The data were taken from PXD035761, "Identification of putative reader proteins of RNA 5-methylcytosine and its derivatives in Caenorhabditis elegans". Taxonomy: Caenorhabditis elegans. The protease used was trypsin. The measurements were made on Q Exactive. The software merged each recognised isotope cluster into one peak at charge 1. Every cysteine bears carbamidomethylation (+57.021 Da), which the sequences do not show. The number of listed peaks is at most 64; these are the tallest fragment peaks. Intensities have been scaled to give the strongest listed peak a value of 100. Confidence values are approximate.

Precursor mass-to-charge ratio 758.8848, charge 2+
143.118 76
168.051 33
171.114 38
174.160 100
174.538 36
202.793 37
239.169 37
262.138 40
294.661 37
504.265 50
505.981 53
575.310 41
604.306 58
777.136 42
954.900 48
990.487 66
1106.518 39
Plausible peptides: {"IGLQDTQWAELDK": "very likely"}
Modifications: none; Error: -1.2 ppm; Backbone bonds with an ion: 5 of 12; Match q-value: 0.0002; Precursor neutral mass: 1515.755 Da
Fragment ions: a2 143.118, b2 171.114, y2 262.138, y4 504.265, y5 575.310, y8 990.487